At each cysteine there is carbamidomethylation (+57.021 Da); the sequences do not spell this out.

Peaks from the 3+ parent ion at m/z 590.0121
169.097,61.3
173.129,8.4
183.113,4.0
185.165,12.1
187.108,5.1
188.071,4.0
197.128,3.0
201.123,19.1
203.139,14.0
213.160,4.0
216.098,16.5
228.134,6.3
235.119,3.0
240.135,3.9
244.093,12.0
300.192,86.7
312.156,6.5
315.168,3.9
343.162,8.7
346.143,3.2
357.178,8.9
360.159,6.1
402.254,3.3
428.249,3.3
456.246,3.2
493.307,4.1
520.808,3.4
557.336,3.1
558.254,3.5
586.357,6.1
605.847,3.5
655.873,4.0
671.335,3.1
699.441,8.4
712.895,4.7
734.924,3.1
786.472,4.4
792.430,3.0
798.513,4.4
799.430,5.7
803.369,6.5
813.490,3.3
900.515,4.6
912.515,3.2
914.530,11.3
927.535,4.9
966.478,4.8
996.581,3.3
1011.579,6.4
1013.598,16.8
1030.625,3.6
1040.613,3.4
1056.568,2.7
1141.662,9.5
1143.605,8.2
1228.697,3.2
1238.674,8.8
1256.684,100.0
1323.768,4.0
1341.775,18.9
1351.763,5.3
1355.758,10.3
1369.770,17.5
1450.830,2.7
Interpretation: LSEKKISQVQDIVPAL
ID confidence: 99%
Formula: C79H138N20O25 | Calculated mass: 1767.0142 Da | Precursor error: +0.2 ppm | Matched intensity: 79% | Backbone bonds with an ion: 11 of 15 | Neutral mass: 1767.014 Da
Assignments:
169.097 → internal PA
173.129 → a2
183.113 → b2-H2O
185.165 → internal IV-CO
197.128 → internal VP
201.123 → b2
203.139 → y2
213.160 → internal IV
216.098 → internal SQ
228.134 → internal QV
244.093 → internal QD
300.192 → y3
312.156 → b3-H2O
315.168 → internal SQV
343.162 → internal VQD
357.178 → internal QDI
428.249 → internal ISQV
456.246 → internal VQDI
586.357 → b5
699.441 → b6
734.924 → b13 2+
786.472 → b7
914.530 → b8
996.581 → b9-NH3
1013.598 → b9
1141.662 → b10
1228.697 → a11
1238.674 → b11-H2O
1256.684 → b11
1341.775 → a12
1351.763 → b12-H2O
1369.770 → b12
1450.830 → b13-H2O

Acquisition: Sample from Caenorhabditis elegans. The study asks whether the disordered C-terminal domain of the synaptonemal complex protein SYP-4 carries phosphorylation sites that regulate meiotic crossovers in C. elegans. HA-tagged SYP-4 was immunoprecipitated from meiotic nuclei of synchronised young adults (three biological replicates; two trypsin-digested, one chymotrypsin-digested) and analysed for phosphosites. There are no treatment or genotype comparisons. Experimental condition: strain: syp-4::ha(ie29); gfp::cosa-1(meIs8); genotype: HA-tagged SYP-4, GFP-tagged COSA-1; material: meiotic nuclei from germline; time: young adult (48 hours after L1); medium: peptone-enriched nematode growth medium with E. coli OP50; treatment: bait: anti-HA antibody (SYP-4::HA); extract: anti-HA immunoprecipitation, in-gel digestion. For digestion, chymotrypsin was used.